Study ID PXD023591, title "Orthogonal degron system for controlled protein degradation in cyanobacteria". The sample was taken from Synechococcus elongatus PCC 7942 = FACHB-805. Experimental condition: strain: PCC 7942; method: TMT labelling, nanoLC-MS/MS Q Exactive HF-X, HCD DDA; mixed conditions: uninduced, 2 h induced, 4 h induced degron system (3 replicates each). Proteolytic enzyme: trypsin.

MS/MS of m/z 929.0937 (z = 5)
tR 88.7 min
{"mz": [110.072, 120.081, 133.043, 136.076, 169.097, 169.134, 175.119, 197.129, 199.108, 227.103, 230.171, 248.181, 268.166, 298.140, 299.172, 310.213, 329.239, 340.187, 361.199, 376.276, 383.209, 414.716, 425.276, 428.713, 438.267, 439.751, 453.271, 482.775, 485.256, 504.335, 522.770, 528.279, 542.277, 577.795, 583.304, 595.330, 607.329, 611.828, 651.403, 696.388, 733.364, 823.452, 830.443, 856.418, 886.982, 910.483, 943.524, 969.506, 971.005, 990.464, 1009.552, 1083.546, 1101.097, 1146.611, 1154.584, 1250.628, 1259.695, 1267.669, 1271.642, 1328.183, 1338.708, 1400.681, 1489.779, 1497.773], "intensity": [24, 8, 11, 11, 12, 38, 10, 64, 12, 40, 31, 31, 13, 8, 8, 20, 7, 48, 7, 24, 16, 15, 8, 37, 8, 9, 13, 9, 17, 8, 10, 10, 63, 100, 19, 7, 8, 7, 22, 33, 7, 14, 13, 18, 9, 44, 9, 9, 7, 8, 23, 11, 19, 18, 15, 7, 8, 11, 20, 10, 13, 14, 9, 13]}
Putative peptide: (+229.16)-HSEIC(+57.02)LNALAPVLPELIGGSADLTHSNLTELHVSGDFQK(+229.16)
Reliability: 0.99
PTMs: a TMT 6/10/11-plex tag on the N-terminus, carbamidomethylation on C5 and a TMT 6/10/11-plex tag on K39
Theoretical neutral mass: 4640.4314 Da
Precursor mass error: +0.1 ppm
Backbone bonds with an ion: 21 of 38
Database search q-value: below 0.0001
Source protein: Transketolase (Synpcc7942_0538, Q31QU9)
Species: Synechococcus elongatus
Observed mass: 4640.432 Da
Stretches of unproven order: H1-E3, P11-L13, P14-L16, G18-T24, H25-L28, T29-E30, G35-D36
Fragment ions:
- Imm-H, 110.07
- Imm-F, 120.08
- Imm-C(cam), 133.04
- int AP, 169.10
- int PV-CO, 169.13
- int PV, 197.13
- int PE-CO, 199.11
- int PE, 227.10
- cleaved tag, 230.17
- int APV, 268.17
- int LNA, 299.17
- int PVL, 310.21
- int LPE, 340.19
- y1, 376.28
- b5^2+, 428.71
- int LPEL, 453.27
- b6^2+, 485.26
- y2, 504.34
- b7^2+, 542.28
- b8^2+, 577.80
- b3, 583.30
- y3, 651.40
- b4, 696.39
- y5, 823.45
- b5, 856.42
- y6, 910.48
- b6, 969.51
- y15^2+, 971.01
- y7, 1009.55
- b7, 1083.55
- y8, 1146.61
- b8, 1154.58
- y9, 1259.70
- b9, 1267.67
- y22^2+, 1271.64
- y23^2+, 1328.18
- b10, 1338.71
- y11, 1489.78
- y26^2+, 1497.77